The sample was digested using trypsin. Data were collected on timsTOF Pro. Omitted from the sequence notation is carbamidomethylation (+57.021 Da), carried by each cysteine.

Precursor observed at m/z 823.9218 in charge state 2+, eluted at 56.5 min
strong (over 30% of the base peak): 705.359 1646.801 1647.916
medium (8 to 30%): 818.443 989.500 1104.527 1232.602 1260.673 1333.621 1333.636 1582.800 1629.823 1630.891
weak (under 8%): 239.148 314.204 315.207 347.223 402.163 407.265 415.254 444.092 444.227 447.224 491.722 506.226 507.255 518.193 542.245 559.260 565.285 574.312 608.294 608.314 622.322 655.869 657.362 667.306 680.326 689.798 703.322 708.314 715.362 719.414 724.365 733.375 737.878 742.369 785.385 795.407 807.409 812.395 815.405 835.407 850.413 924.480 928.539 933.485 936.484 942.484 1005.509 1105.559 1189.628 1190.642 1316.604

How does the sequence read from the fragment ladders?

For the precursor at m/z 823.9218 in charge state 2+, the neutral mass is 1645.829 Da.

The y ions, taken from the C-terminus, build up from water plus a proton (19.018):
y(n) 347.223: +328.205 = a gap (residues unknown)
y(n) 507.255: +160.032 = C(+57.02)
y(n) 608.314: +101.059 = T
y(n) 705.359: +97.045 = P
y(n) 818.443: +113.084 = L/I
y(n) 989.500: +171.057 = a gap (could be G + N, in either order)
y(n) 1104.527: +115.027 = D
y(n) 1232.602: +128.075 = Q
y(n) 1333.636: +101.034 = T
Mass difference, last y ion to MH+: 313.20 = a gap (residues unknown)

From the N-terminus, the b series, with one proton (1.007) as its origin:
b(n) 314.204: +313.197 = a gap (residues unknown)
b(n) 415.254: +101.050 = T
b(n) 715.362: +300.108 = a gap (could be H + Y, or N + W, in either order)
b(n) 942.484: +227.122 = a gap (could be A + R, or L/I + N, or Q + V, in either order)

The complement of y 989.500 lies 57.02 from b 715.362: G
The complement of y 818.443 lies 114.04 from b 715.362: N

Partial sequence: {313.197}TQDGNLPTC{328.205}. Each L may be isoleucine.

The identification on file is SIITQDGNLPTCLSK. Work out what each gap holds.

SII weighs 313.200, for the gap of 313.197.
LSK weighs 328.211, for the gap of 328.205.
Total: 1645.835 Da calculated, 1645.829 Da from the precursor.

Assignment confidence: 99%
Peaks accounted for: 314.204: b3, 347.223: y3, 402.163: TQDG internal, 415.254: b4, 507.255: y4, 608.294: y11-NH3++, 608.314: y5, 705.359: y6, 715.362: b7, 815.405: prec-NH3++, 818.443: y7, 924.480: b9-H2O, 942.484: b9, 989.500: y9, 1104.527: y10, 1232.602: y11, 1316.604: y12-NH3, 1333.636: y12